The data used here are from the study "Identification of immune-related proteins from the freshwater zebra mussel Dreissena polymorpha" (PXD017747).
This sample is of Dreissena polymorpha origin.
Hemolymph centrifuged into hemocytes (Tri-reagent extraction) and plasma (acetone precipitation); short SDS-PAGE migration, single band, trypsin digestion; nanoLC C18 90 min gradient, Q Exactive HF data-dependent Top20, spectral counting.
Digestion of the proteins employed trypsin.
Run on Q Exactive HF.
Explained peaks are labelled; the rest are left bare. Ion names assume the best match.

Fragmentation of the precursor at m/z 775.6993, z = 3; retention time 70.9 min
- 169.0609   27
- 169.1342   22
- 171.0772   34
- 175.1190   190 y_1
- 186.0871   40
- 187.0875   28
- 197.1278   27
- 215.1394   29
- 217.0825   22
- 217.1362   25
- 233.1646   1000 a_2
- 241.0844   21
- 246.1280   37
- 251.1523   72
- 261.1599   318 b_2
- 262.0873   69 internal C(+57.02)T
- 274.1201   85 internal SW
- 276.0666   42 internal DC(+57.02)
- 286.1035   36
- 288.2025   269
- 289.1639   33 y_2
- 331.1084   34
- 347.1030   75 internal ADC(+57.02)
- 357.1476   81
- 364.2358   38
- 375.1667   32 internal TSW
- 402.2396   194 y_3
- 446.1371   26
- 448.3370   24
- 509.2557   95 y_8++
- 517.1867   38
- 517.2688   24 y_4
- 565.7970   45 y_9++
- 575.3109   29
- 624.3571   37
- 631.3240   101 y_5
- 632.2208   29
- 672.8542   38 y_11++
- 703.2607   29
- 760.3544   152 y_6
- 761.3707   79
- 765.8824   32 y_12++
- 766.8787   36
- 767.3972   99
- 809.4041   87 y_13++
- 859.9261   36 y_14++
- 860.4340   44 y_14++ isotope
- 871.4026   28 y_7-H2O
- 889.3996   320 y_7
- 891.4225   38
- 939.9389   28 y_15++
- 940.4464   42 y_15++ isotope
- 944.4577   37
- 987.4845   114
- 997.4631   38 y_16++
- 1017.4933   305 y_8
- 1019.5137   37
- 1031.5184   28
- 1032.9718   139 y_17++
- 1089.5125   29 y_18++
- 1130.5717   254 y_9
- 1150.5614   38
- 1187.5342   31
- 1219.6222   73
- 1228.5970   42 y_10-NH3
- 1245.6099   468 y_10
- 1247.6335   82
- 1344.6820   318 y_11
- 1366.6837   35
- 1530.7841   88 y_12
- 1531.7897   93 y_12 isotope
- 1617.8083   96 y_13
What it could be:
- FLADC(+57.02)TSWVDIKEENDLNR (secure)
Modifications: carbamidomethylation on C5; Formula: C100H153N27O35S; Monoisotopic mass: 2324.0743 Da; Explained intensity: 74%; Backbone bonds with an ion: 18 of 18; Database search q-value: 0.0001; Source protein: Uncharacterized protein (DPMN_145644, A0A9D4J1D9); Location: 426-444; Protein's organism: Dreissena polymorpha; Neutral mass: 2324.076 Da